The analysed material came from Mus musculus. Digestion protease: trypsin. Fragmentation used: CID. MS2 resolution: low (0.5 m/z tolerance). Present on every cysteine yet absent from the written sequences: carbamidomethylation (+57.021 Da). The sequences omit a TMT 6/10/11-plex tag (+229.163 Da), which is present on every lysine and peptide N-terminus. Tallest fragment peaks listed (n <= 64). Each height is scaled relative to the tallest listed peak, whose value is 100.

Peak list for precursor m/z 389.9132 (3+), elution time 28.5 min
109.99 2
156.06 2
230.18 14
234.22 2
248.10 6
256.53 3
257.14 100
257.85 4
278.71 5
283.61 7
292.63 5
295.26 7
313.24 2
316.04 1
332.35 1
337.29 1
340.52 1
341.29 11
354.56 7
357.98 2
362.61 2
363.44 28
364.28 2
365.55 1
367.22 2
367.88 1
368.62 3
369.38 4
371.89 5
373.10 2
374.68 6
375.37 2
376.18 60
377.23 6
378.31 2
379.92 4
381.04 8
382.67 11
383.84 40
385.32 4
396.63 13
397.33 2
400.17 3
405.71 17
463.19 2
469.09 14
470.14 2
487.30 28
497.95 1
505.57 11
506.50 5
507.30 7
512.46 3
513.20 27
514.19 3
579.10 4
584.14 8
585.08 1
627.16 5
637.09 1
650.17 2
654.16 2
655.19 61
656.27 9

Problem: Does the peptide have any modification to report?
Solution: Nope.

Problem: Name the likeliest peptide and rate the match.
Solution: GISPAHK
Probability correct: 99%

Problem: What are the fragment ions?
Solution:
* 257.14 = y2^2+ or y5^3+
* 341.29 = y4^2+
* 376.18 = y1
* 377.23 = y1 13C
* 383.84 = prec-H2O^3+
* 396.63 = b6^2+
* 400.17 = b2
* 469.09 = b3-H2O
* 470.14 = b3-H2O 13C
* 487.30 = b3
* 513.20 = y2
* 514.19 = y2 13C
* 584.14 = y3 or b4
* 655.19 = b5
* 656.27 = b5 13C

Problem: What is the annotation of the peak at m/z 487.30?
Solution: The ion b3 accounts for m/z 487.30: the first 3 residues (GIS), charge 1+.

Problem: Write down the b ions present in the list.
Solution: b2, b3, b5 and b6.